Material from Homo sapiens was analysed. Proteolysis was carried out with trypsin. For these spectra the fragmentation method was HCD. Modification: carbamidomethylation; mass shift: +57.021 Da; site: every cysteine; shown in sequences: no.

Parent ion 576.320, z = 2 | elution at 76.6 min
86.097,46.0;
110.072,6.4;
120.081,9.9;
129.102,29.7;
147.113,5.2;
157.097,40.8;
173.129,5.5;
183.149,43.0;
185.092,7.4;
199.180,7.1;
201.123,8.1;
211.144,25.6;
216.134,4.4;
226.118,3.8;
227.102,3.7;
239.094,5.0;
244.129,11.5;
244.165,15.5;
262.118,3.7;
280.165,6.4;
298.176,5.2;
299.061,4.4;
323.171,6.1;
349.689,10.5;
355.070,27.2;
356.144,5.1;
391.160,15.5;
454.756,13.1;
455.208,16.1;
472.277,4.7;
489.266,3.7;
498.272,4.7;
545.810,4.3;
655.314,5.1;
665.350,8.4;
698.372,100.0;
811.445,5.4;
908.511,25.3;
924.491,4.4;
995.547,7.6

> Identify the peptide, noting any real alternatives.
(carb)-LSPIPEEVPK
Match probability: 99%

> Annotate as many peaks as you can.
147.113 y1+, 244.165 y2+, 472.277 y4+, 698.372 y6+, 349.689 y6++, 908.511 y8+, 454.756 y8++, 995.547 y9+, 498.272 y9++, 157.097 b1+, 244.129 b2+, 489.266 y9-H2O++, 226.118 b2-H2O+, 323.171 b3-H2O+, 129.102 a1+, 216.134 a2+, 183.149 PI-CO internal, 185.092 SP internal, 211.144 PI internal, 227.102 PE internal, 280.165 SPI-H2O internal, 298.176 SPI internal, 356.144 PEE internal, 665.350 PIPEEV internal, 86.097 imm L/I

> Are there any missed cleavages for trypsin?
Zero missed sites.

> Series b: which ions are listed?
b1 and b2.